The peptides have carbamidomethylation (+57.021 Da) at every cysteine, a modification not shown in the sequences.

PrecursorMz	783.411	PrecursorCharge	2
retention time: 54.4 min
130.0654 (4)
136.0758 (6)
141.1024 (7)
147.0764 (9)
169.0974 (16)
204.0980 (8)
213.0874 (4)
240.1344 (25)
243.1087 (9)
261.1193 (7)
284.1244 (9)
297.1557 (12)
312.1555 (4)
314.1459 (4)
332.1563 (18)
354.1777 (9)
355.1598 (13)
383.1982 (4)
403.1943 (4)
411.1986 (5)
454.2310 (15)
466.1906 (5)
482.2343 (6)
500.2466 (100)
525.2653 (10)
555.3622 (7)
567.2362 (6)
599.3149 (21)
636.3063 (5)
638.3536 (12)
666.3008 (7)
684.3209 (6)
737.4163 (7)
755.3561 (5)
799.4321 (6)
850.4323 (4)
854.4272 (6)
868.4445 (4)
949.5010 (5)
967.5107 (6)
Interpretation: VTEPDAAVALVPAAGGGA, 0.99
Chemical formula: C68H112N18O24 | Theoretical neutral mass: 1564.8097 Da | Bonds covered: 9 of 17 | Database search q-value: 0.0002 | Source protein: Type 1 encapsulin shell protein (FRAAL4503, Q0RH88) | Location: 256-273 | Taxon: Frankia alni | Stretches of unproven order: V1-A7, V8-A9, G17-A18
Fragment assignments:
- 141.1024: int. PA-CO
- 147.0764: y2
- 169.0974: int. PA
- 204.0980: y3
- 213.0874: int. PD
- 240.1344: int. PAA
- 243.1087: y4-H2O
- 261.1193: y4
- 284.1244: int. PDA
- 297.1557: int. PAAG
- 312.1555: b3-H2O
- 332.1563: y5
- 354.1777: int. PAAGG
- 355.1598: int. PDAA
- 403.1943: y6
- 411.1986: int. PAAGGG
- 454.2310: int. PDAAV
- 500.2466: y7
- 525.2653: int. PDAAVA
- 599.3149: y8
- 684.3209: b7
- 854.4272: b9
- 949.5010: b10-H2O
- 967.5107: b10

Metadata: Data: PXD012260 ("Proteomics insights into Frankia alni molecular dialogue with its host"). Sample organism: Frankia alni ACN14a. Sample conditions: strain: ACN14a. The digesting enzyme was trypsin. The peptides were measured on Q Exactive.